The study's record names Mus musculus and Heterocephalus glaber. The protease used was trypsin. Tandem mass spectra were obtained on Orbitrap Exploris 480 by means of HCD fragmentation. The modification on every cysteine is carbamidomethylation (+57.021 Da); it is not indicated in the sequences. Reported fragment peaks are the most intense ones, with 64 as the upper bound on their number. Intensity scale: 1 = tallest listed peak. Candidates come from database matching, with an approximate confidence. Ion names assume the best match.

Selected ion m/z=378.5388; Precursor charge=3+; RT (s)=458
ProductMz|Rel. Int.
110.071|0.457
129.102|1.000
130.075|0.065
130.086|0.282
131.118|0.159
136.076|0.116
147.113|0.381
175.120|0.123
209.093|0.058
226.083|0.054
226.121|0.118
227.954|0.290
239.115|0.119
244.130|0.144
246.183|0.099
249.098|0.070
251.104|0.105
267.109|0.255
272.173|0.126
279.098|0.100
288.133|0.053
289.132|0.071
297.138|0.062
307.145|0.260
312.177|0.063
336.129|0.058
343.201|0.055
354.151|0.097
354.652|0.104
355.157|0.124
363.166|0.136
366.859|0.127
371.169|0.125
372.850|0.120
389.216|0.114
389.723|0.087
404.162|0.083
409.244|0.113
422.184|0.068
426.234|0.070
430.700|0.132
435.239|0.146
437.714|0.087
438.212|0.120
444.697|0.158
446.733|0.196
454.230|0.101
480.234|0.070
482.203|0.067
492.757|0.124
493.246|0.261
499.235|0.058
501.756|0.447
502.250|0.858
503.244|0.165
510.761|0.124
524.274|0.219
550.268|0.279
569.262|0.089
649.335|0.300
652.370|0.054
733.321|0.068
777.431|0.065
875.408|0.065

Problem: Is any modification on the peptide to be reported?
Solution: No, none.

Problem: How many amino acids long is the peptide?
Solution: Number of residues: 9.

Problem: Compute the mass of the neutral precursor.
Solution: 1132.595 Da, where the mass equals 3 times (m/z − 1.00728).

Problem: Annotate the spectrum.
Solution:
y1 147.113
y2 307.145
y3 435.239
y4 550.268
y5 649.335
y6 777.431
y6^2 389.216
y7^2 446.733
y8^2 510.761
y1-H2O 129.102
y1-NH3 130.086
y2-H2O 289.132
y8-H2O^2 501.756
y8-NH3^2 502.250
internal DKV 343.201
internal DKC 404.162

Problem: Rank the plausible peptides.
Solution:
#1 LQDKVDKCK	firm, 99%